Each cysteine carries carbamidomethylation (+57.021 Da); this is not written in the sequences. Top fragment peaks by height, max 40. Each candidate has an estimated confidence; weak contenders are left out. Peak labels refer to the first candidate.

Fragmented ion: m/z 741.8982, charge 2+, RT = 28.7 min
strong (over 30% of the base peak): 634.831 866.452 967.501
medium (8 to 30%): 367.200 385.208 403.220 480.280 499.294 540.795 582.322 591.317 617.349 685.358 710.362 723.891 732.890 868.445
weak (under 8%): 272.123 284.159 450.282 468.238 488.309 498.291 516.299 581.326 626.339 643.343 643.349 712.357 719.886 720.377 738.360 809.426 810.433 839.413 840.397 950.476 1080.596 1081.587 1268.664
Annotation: y3 +FRK at 450.282; y4 +M at 581.326; y5 +E at 710.362; y6 +V at 809.426; y7 +G at 866.452; y8 +T at 967.501; y9 +I at 1080.596; y9^2+ at 540.795; y10^2+ +T at 591.317; y11 +S at 1268.664; y11^2+ at 634.831; y12^2+ +T at 685.358; b4 at 403.220; b5 +I at 516.299; b6 +T at 617.349; y8-NH3 at 950.476; y10-H2O^2+ at 582.322; b3-H2O at 284.159; b4-H2O at 385.208; b5-H2O at 498.291; a5 at 488.309; precursor-H2O^2+ at 732.890; y6 M+1 at 810.433
Candidate: LTSTITGVEMFRK
Assignment confidence: 0.99
PTMs: none
Calculated monoisotopic mass: 1481.7912 Da
Mass error: -6.3 ppm
Precursor neutral mass: 1481.782 Da

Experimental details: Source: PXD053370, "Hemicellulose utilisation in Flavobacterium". The biological material was derived from Flavobacterium sp. F52. The sample: strain: DSM2064 (UW101); material: whole cells; medium: minimal A medium with xyloglucan. Digestion of the proteins employed trypsin. The spectra were recorded on Orbitrap Fusion.